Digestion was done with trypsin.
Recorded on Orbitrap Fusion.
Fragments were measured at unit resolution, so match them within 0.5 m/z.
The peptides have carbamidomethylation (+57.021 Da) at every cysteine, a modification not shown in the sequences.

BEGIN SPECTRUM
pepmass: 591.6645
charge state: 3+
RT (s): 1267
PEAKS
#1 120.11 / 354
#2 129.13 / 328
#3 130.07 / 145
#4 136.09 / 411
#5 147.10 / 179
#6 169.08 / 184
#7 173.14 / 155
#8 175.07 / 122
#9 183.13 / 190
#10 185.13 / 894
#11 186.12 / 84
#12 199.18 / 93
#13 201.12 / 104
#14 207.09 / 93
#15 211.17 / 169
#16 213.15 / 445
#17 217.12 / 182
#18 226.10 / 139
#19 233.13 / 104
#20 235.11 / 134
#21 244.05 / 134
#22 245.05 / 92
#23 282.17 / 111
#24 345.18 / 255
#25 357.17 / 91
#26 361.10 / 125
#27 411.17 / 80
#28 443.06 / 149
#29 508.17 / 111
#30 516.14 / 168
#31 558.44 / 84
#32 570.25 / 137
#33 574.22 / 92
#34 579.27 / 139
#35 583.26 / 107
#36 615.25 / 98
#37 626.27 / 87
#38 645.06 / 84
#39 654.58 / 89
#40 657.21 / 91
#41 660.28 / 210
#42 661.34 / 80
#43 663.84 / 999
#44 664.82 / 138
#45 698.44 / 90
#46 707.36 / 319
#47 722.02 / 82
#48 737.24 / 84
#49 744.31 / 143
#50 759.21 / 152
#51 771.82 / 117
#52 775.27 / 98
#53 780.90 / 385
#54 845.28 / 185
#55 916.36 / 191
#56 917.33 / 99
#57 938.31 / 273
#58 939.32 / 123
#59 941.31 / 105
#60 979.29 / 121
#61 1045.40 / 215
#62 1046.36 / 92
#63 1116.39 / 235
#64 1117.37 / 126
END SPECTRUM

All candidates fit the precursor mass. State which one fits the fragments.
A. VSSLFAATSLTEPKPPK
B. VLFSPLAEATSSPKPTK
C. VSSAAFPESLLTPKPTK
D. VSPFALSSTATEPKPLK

B fits best. Matched b and y ion counts: 3 for A, 16 for B, 5 for C and 3 for D.

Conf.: almost certain, 99%
Explained peaks: Imm-F (120.11) | y1-H2O (129.13) | y1 (147.10) | y3++ (173.14) | a2 (185.13) | b2 (213.15) | y3 (345.18) | y13+++ (443.06) | y5 (570.25) | y12++ (615.25) | y6 or b6 (657.21) | y13++ (663.84) | y14++ (707.36) | y7 (744.31) | y15++ (780.90) | y8 (845.28) | y9 (916.36) | y9 M+1 (917.33) | y10 (1045.40) | y10 M+1 (1046.36) | y11 or b11 (1116.39)